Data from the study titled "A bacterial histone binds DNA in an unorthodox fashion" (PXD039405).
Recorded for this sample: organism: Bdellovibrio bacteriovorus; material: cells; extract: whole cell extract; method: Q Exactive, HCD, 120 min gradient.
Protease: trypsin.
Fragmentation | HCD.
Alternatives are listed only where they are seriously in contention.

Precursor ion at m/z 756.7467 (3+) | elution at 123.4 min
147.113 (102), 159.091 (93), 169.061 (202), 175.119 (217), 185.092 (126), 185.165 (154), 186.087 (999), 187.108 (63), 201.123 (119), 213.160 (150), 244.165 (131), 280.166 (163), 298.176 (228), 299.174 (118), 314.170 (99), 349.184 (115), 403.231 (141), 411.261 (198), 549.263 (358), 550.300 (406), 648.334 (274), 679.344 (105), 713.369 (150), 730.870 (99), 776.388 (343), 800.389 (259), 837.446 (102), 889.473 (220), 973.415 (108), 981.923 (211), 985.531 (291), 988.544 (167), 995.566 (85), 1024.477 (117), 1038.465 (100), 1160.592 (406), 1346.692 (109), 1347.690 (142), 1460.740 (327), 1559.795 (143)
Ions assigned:
- 186.087: b2+
- 1160.592: y11+
- 549.263: y5+
- 776.388: y7+
- 1460.740: y13+
- 985.531: y18++
- 648.334: y6+
- 298.176: internal IPS
- 889.473: y8+
- 175.119: y1+
- 169.061: b2-NH3+
- 411.261: internal IPSI
- 988.544: y9+
- 280.166: internal IPS-H2O
- 185.165: internal LV-CO
- 213.160: internal LV
- 1559.795: y14+
- 1347.690: y12+ isotope
- 185.092: internal PS
- 201.123: internal SI
- 299.174: b3+
- 349.184: y3+
- 1346.692: y12+
- 730.870: y13++
Possible identities:
1) ANIPSILVNK[+58.0055]GDVIQVAESSR (75%)
2) anything else (25%)
Neutral mass: 2267.218 Da